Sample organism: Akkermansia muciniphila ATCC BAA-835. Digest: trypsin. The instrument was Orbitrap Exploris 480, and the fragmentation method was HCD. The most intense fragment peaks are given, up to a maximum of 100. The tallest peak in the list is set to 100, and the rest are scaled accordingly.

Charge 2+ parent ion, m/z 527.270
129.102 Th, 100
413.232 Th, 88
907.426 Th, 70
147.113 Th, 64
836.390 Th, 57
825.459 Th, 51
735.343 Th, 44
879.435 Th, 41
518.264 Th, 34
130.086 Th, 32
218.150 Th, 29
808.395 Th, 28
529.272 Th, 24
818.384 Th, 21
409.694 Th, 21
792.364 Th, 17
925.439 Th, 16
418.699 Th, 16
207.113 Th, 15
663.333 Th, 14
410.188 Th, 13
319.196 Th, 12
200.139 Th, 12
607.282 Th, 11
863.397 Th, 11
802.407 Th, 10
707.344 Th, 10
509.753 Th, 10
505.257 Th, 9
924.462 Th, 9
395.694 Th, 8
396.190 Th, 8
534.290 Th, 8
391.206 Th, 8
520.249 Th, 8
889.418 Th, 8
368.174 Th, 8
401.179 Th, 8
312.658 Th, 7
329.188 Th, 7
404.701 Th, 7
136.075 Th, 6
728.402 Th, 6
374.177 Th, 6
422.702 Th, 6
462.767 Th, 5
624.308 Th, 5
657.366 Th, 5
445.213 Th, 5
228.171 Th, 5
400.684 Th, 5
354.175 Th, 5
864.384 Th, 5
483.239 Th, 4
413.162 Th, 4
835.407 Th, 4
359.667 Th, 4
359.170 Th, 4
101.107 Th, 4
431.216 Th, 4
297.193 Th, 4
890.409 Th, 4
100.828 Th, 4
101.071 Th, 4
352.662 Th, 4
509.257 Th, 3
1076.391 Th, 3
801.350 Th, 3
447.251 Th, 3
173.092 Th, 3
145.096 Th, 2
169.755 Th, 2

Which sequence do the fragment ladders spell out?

At charge 2+, a precursor m/z of 527.270 gives a neutral mass of 1052.525 Da.

Start at 19.018 (water plus a proton) and follow the y series from the C-terminus:
y1 147.113: +128.095 = K
y2 218.150: +71.037 = A
y3 319.196: +101.046 = T
y4 447.251: +128.055 = Q
y5 534.290: +87.039 = S
y6 663.333: +129.043 = E
From the last y ion to the whole peptide (MH+): 390.20 = a gap, left open

Here is the b series, read from the N-terminus and starting from a proton (1.007):
b? 391.206: +390.199 = a gap, left open
b? 520.249: +129.043 = E
b? 607.282: +87.033 = S
b? 735.343: +128.061 = Q
b? 836.390: +101.047 = T
b? 907.426: +71.036 = A
How far from the last b ion to MH+ minus water? 128.10 = K

Putting the steps together: [390.199]ESQTAK. This is not a full sequence.

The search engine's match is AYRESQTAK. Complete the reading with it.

390.199 = AYR (calculated 390.202)
Whole peptide: calculated 1052.525 Da, measured 1052.525.

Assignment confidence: almost certain, 99%
Fragment matches:
Q immonium: 101.071
K immonium: 101.107
y1-18: 129.102
y1-17: 130.086
Y immonium: 136.075
TA-28 internal: 145.096
y1: 147.113
TA internal: 173.092
y2-18: 200.139
a2: 207.113
y2: 218.150
y3: 319.196
b6-18^2: 359.170
b6^2: 368.174
b3-17: 374.177
b3: 391.206
b7-18^2: 409.694
b7-17^2: 410.188
b7^2: 418.699
b8-18^2: 445.213
y4: 447.251
y8-17^2: 483.239
p-18^2: 518.264
b4: 520.249
y5: 534.290
b5: 607.282
y6: 663.333
a6: 707.344
b6: 735.343
y7-17: 802.407
a7: 808.395
b7-18: 818.384
b7: 836.390
a8: 879.435
b8-18: 889.418
b8-17: 890.409
b8: 907.426
Probable co-eluting peptide: KVPAKPEQR, 2+, precursor 526.81. Ions: b2 228.171, y4 529.272, y5 657.366, y6 728.402, y7 825.459